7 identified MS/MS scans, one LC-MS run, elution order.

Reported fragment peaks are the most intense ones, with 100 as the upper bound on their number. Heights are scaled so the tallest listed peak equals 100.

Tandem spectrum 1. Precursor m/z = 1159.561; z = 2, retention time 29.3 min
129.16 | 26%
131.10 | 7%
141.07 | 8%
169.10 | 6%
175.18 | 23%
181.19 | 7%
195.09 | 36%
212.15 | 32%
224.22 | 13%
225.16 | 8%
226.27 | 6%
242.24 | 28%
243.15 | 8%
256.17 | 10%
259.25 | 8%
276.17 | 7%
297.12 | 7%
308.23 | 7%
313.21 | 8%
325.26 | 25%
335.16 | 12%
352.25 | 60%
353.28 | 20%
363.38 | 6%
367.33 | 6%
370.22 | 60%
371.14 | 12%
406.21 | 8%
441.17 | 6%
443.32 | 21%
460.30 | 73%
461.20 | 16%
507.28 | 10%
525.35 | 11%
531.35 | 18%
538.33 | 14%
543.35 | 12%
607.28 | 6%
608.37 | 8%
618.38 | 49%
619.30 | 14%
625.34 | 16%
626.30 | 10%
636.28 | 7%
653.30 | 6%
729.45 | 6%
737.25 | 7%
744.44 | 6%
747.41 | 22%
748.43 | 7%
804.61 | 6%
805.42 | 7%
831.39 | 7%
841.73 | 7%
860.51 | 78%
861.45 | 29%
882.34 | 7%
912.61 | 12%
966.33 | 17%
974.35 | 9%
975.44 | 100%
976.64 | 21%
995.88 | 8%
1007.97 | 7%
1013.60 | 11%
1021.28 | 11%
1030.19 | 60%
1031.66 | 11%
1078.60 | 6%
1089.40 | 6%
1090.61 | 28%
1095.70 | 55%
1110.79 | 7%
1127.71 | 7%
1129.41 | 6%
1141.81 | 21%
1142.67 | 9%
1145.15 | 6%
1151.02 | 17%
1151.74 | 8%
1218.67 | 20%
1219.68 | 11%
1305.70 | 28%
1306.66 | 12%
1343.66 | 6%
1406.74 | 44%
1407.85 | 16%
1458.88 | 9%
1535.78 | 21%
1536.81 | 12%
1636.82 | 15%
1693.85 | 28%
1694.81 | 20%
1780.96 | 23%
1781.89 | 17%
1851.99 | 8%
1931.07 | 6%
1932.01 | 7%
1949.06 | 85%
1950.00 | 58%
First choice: KLQPASGTETSQDDLESAPSTR - 99%
Ion assignments:
175.18,y1
224.22,b2-H2O
242.24,b2
259.25,y2-NH3
276.17,y2
352.25,b3-H2O
363.38,y3
370.22,b3
371.14,b3 isotope
443.32,y4-NH3
460.30,y4
461.20,y4 isotope
531.35,y5
538.33,b5
607.28,b6-H2O
608.37,b6-NH3
618.38,y6
619.30,y6 isotope
625.34,b6
653.30,y12++
729.45,y7-H2O
747.41,y7
748.43,y7 isotope
860.51,y8
861.45,y8 isotope
912.61,b9
975.44,y9
1013.60,b10
1030.19,y20-H2O++
1090.61,y10
1095.70,y21++
1218.67,y11
1219.68,y11 isotope
1305.70,y12
1306.66,y12 isotope
1343.66,b13
1406.74,y13
1407.85,y13 isotope
1458.88,b14
1535.78,y14
1536.81,y14 isotope
1636.82,y15
1693.85,y16
1694.81,y16 isotope
1780.96,y17
1781.89,y17 isotope
1851.99,y18
1931.07,y19-H2O
1932.01,y19-H2O isotope
1949.06,y19
1950.00,y19 isotope

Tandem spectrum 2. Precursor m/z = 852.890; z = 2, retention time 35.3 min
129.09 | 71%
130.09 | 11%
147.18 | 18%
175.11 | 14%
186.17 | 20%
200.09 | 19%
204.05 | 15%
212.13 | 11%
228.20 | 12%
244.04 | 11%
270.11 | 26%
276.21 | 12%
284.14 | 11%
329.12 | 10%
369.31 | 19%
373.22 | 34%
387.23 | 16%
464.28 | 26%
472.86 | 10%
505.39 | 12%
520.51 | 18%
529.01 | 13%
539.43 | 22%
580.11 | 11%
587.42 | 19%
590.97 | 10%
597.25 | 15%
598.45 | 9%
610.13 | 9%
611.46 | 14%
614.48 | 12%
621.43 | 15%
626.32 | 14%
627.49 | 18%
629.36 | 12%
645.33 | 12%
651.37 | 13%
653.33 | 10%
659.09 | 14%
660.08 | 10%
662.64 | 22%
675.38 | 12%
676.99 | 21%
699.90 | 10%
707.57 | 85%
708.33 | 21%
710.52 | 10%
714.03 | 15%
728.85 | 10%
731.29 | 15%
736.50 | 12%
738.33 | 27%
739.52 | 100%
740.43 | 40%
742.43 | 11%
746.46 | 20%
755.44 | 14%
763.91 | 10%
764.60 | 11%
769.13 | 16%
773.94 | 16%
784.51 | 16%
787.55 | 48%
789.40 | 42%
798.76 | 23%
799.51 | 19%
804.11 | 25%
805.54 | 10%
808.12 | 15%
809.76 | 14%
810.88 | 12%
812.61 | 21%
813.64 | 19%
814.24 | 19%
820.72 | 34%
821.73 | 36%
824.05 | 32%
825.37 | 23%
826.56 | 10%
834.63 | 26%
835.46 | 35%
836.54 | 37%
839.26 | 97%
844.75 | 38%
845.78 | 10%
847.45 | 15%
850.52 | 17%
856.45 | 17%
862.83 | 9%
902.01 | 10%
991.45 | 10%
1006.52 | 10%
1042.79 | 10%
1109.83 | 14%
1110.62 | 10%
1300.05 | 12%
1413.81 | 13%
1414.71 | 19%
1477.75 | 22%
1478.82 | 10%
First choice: KVPGDVC[Carbamidomethyl]EGGWM[Oxidation]PEK - 98%
Ion assignments:
129.09,y1-H2O
147.18,y1
228.20,b2
276.21,y2
373.22,y3
520.51,y4
662.64,y11++
739.52,y13++
746.46,y6-NH3
820.72,y7
1477.75,y13
1478.82,y13 isotope

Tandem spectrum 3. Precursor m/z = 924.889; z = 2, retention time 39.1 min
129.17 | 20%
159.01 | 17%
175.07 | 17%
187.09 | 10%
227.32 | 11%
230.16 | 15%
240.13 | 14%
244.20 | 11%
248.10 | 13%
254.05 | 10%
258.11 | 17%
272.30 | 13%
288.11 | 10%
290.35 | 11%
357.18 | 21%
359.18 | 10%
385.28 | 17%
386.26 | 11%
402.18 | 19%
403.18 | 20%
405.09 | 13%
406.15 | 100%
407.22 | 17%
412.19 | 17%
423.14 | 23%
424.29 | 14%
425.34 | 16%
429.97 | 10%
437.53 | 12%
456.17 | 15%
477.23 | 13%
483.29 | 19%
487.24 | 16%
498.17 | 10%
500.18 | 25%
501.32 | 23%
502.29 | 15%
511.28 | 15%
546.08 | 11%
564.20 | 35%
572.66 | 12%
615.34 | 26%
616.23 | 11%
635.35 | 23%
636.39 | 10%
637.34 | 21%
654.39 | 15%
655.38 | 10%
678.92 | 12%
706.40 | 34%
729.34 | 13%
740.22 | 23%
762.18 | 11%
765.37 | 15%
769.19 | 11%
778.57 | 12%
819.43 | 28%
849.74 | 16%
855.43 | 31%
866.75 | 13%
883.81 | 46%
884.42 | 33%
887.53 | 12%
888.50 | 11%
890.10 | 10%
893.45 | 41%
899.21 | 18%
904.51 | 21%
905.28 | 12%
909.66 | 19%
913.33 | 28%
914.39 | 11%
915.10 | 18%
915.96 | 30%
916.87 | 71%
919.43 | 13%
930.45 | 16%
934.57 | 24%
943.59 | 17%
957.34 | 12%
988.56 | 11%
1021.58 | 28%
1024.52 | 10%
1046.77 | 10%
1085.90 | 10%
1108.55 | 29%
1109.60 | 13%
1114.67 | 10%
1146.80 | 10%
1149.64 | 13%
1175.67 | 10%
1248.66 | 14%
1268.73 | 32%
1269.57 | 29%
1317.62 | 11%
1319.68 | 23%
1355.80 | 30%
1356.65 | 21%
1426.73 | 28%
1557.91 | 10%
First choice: QFM[Oxidation]ASC[Carbamidomethyl]SSDLAAAC[Carbamidomethyl]ASR - 99%
Ion assignments:
175.07,y1
244.20,y2-H2O
248.10,a2
258.11,b2-H2O
405.09,b3-H2O
406.15,b3-NH3
407.22,b3-NH3 isotope
423.14,b3
477.23,b4-NH3
511.28,y10++
564.20,y5
635.35,y6
636.39,y6 isotope
706.40,y7
819.43,y8
915.96,prec-H2O++
916.87,prec-NH3++
934.57,y9
1021.58,y10
1108.55,y11
1109.60,y11 isotope
1268.73,y12
1269.57,y12 isotope
1355.80,y13
1426.73,y14

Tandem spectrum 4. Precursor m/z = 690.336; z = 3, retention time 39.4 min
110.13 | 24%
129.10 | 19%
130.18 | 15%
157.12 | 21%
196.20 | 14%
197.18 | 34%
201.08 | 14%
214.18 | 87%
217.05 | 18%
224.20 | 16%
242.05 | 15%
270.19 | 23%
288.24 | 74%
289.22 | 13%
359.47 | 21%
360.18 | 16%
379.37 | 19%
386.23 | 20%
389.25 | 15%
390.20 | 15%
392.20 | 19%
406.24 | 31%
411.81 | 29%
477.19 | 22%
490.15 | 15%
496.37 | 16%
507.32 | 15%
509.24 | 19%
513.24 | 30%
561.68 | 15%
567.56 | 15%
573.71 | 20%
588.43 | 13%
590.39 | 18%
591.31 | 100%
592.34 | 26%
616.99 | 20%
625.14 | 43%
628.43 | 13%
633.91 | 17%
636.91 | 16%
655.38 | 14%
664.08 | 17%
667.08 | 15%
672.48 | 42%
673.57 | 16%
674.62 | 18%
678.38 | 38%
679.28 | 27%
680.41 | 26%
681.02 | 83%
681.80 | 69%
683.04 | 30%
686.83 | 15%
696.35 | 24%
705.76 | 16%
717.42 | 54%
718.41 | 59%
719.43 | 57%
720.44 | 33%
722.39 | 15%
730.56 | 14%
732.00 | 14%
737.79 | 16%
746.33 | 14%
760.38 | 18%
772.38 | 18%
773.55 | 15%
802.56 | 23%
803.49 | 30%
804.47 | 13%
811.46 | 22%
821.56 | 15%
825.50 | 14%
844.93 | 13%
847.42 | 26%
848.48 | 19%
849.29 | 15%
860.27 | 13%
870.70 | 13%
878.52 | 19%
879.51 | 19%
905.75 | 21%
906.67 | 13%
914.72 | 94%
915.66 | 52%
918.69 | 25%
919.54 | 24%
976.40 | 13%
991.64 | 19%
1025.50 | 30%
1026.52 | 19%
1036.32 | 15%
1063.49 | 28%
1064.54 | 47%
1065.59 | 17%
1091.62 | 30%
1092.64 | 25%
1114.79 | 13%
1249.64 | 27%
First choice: QIPGSHSETDVDIVNASGSR - 90%
Ion assignments:
110.13,immonium H
157.12,y1-H2O
214.18,a2
224.20,b2-H2O
242.05,b2
406.24,y4
477.19,y5
509.24,y10++
591.31,y6
592.34,y6 isotope
633.91,b12++
803.49,y8
804.47,y8 isotope
914.72,y18++

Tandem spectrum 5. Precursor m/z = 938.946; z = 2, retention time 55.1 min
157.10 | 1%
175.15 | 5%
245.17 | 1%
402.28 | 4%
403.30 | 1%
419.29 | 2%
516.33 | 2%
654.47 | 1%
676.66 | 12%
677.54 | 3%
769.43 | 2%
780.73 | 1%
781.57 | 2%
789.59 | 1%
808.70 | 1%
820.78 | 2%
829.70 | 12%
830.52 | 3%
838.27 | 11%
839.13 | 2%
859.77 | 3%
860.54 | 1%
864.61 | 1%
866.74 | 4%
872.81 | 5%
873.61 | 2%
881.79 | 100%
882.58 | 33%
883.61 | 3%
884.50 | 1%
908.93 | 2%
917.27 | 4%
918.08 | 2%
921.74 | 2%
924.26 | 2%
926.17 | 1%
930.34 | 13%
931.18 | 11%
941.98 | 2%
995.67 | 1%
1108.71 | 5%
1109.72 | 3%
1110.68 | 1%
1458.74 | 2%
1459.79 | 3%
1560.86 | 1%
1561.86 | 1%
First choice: DSPPESRPETFTNPFR - 99%
Ion assignments:
402.28,y3-NH3
403.30,y3-NH3 isotope
419.29,y3
676.66,y11++
769.43,b7
781.57,y6
838.27,y14++
866.74,b8
872.81,y15-H2O++
881.79,y15++
930.34,prec-H2O++
1108.71,y9
1109.72,y9 isotope
1458.74,b13

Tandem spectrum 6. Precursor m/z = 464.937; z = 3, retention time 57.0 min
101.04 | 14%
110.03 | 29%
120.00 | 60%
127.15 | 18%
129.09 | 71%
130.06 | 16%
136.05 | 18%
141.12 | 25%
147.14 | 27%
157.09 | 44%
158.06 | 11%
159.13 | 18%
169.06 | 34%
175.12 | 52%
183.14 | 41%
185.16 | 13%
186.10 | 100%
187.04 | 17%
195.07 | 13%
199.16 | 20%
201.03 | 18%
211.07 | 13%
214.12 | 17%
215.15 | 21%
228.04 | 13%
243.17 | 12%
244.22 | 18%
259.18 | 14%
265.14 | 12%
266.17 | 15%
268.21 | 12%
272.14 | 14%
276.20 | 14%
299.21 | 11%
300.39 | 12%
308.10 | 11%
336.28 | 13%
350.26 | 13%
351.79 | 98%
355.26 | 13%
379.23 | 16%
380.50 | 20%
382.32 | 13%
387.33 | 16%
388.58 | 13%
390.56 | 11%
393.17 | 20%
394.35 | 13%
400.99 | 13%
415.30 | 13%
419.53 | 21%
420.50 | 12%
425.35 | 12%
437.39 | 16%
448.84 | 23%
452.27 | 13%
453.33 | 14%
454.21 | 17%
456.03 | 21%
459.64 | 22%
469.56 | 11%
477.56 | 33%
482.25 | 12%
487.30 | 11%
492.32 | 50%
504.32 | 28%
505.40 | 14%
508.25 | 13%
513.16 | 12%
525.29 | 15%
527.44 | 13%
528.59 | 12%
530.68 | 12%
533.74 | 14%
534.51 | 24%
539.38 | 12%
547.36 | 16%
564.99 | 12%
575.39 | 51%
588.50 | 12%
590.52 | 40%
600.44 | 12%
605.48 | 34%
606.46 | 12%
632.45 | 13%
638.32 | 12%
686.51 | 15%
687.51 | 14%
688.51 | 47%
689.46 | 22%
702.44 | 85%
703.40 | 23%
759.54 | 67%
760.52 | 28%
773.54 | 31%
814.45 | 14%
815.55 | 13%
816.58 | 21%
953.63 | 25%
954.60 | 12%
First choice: NVLLGHAIALTDR - 99%
Ion assignments:
157.09,y1-H2O
175.12,y1
186.10,a2
214.12,b2
380.50,y7++
448.84,y8++
477.56,y9++
487.30,y4-NH3
504.32,y4
575.39,y5
590.52,y11++
688.51,y6
689.46,y6 isotope
759.54,y7
760.52,y7 isotope
953.63,y9
954.60,y9 isotope

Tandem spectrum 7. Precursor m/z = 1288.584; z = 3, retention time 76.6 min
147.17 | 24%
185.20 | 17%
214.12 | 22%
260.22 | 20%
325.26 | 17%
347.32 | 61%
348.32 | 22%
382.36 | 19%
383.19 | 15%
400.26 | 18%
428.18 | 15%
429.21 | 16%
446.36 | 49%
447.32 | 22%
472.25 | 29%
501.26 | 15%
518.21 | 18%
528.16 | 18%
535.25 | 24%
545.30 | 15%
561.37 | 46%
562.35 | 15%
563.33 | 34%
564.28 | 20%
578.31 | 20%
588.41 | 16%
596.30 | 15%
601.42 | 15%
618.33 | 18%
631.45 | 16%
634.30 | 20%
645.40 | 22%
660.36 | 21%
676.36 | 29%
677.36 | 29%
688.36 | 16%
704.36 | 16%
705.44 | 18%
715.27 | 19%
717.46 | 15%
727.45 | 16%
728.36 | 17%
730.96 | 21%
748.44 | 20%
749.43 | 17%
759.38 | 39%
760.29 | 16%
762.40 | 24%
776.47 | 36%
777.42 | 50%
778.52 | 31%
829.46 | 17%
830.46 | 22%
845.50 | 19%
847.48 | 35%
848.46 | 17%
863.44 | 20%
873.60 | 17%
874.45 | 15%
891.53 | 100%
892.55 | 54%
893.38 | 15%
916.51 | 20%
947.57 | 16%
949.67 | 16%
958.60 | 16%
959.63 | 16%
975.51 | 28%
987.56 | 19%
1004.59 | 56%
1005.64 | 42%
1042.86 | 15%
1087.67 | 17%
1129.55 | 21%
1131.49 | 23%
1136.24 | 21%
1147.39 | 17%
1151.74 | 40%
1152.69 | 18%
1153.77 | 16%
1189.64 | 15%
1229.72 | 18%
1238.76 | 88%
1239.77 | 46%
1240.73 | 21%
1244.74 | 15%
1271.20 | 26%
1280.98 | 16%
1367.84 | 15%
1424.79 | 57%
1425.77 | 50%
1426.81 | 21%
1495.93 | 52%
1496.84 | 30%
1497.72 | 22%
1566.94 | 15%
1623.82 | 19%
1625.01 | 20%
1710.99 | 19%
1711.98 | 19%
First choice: VNPSTNYAQTAGGGAGM[Oxidation]AGLM[Oxidation]GDSGAAGESFINTDDVSLK - 99%
Ion assignments:
147.17,y1
214.12,b2
260.22,y2
347.32,y3
446.36,y4
561.37,y5
562.35,y5 isotope
596.30,b6-NH3
676.36,y6
748.44,a7 or y14++
759.38,b7-NH3
760.29,b7-NH3 isotope
776.47,b7
777.42,y7
778.52,y7 isotope
829.46,b8-H2O
830.46,b8-NH3
847.48,b8
848.46,b8 isotope
891.53,y8
892.55,y8 isotope
947.57,a9
975.51,b9
987.56,y9-NH3
1004.59,y9
1005.64,y9 isotope
1136.24,y23++
1151.74,y10
1152.69,y10 isotope
1238.76,y11
1239.77,y11 isotope
1367.84,y12
1424.79,y13
1425.77,y13 isotope
1495.93,y14
1496.84,y14 isotope
1566.94,y15
1623.82,y16
1625.01,y16 isotope
1710.99,y17
1711.98,y17 isotope

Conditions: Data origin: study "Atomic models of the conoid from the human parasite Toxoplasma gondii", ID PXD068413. The sample material stems from Toxoplasma gondii. The enzyme used for digestion was trypsin. Run on Orbitrap Eclipse. Fragment tolerance: 0.5 m/z.